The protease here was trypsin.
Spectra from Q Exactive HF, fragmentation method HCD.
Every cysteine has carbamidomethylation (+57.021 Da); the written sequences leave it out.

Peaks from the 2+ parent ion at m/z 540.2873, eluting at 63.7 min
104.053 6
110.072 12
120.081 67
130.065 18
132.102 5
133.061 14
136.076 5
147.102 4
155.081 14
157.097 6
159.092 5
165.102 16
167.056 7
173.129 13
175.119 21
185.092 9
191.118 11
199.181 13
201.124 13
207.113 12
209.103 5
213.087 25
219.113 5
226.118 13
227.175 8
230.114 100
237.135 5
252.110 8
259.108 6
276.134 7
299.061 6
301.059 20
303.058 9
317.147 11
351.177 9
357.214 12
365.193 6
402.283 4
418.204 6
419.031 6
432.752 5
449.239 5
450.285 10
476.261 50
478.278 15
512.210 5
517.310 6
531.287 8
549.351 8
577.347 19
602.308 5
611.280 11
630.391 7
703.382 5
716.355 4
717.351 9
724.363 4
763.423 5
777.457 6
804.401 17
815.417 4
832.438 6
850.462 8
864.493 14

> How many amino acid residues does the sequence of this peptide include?
9 residues.

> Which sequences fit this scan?
1) ILNHVWSPN - very high

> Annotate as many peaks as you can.
110.072 → immonium H
133.061 → y1
159.092 → immonium W
199.181 → a2
213.087 → y2-NH3
227.175 → b2
230.114 → y2
317.147 → y3
351.177 → int(NHV)
365.193 → int(LNH)
450.285 → a4
478.278 → b4
531.287 → parent-H2O²⁺
549.351 → a5
577.347 → b5
763.423 → b6
832.438 → b7-H2O
850.462 → b7

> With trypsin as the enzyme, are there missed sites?
The peptide contains none.

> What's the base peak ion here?
m/z 230.114 = y2; the last 2 residues (PN), charge 1+.

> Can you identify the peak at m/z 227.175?
Assignment for m/z 227.175: b2, i.e. the first 2 residues (IL), charge 1+.